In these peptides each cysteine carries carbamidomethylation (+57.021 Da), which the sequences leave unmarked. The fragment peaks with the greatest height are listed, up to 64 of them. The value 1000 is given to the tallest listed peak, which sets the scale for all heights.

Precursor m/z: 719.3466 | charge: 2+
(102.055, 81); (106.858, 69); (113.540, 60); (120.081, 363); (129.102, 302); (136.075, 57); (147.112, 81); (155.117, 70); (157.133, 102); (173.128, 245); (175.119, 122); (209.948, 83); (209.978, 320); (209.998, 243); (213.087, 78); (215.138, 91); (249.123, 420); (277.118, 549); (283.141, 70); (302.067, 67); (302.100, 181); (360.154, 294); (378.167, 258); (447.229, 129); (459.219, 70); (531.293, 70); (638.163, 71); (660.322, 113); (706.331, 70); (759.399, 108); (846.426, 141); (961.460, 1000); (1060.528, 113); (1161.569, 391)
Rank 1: FETVN[+0.9840]SVEEQVR, probability 99%
PTMs: deamidation on N5
Calculated monoisotopic mass: 1436.6783 Da
Bonds covered: 8 of 11
Precursor neutral mass: 1436.679 Da
Marked peaks: 102.055 -> Imm-E, 120.081 -> Imm-F, 175.119 -> y1, 249.123 -> a2, 277.118 -> b2, 360.154 -> b3-18, 378.167 -> b3, 459.219 -> b4-18, 531.293 -> y4, 660.322 -> y5, 759.399 -> y6, 846.426 -> y7, 961.460 -> y8, 1060.528 -> y9, 1161.569 -> y10

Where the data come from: Sample: Arabidopsis thaliana. Sample conditions: strain: Columbia-0; genotype: wild type. Proteins were proteolysed with trypsin. Run on Q Exactive HF, fragmented with HCD.